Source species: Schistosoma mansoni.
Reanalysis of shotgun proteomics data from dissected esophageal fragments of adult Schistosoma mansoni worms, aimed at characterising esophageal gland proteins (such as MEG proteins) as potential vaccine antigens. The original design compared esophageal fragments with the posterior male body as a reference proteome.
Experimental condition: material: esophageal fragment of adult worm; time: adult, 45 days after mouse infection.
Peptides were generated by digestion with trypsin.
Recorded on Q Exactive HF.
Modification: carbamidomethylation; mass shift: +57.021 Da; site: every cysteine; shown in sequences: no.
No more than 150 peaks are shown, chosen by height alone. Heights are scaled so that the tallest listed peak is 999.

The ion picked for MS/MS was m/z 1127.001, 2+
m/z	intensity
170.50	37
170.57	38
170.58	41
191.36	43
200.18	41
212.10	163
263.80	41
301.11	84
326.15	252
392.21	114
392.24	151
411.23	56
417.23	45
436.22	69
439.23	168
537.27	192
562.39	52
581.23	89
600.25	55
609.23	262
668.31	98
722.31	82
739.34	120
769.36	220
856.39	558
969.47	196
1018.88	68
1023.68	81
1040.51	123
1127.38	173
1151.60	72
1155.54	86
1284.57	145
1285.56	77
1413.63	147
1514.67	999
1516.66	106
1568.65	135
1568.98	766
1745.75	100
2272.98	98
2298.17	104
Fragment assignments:
y4: 436.22
y5 +T: 537.27
y6 +M: 668.31
y7 +T: 769.36
y8 +S: 856.39
y9 +I: 969.47
y10 +A: 1040.51
y11 +D: 1155.54
y12 +E: 1284.57
y13 +E: 1413.63
y14 +T: 1514.67
b4: 301.11
b8: 739.34
b7-NH3: 609.23
b8-NH3: 722.31
int. PN: 212.10
int. PNN: 326.15
int. PNNI: 439.23
Peptide call: AGGDPNNITEEDAISTMTSAMK
Confidence: 0.99
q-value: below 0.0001
Protein: Proteasome subunit beta (G4LYE6)
Organism: Schistosoma mansoni
Residues the ladder does not order: A1-D4, P5-I8, S19-K22